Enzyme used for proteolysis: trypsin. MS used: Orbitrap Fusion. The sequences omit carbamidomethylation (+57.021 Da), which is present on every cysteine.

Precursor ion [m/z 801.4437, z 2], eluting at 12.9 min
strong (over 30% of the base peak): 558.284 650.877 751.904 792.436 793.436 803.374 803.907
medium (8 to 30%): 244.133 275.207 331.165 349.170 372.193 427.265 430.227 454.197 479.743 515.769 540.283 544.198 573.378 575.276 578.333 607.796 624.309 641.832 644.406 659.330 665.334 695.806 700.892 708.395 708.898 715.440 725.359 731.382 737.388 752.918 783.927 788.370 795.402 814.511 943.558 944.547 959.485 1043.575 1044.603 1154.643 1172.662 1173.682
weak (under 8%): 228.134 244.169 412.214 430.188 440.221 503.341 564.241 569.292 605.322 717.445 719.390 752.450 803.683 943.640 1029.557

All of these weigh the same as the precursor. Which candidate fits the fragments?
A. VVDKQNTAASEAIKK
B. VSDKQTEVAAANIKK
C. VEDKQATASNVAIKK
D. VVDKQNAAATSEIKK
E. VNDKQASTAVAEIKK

B
b and y ions with a match: 3 for A, 17 for B, 3 for C, 3 for D and 4 for E.

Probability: 0.99
Fragment matches: internal-NI (228.13), y2 (275.21), b4-H2O (412.21), internal-ANIK (427.27), b4 (430.23), b9^2 (479.74), b5-H2O (540.28), b5 (558.28), y5 (573.38), b12^2 (607.80), y6 (644.41), y12^2 (650.88), b6 (659.33), y13^2 (708.40), y13^2 iso1 (708.90), y7 (715.44), b14-H2O^2 (719.39), y14^2 (751.90), b7 (788.37), prec-H2O^2 (792.44), y8 (814.51), y9 (943.56), y10 (1044.60), y11-H2O (1154.64), y11 (1172.66)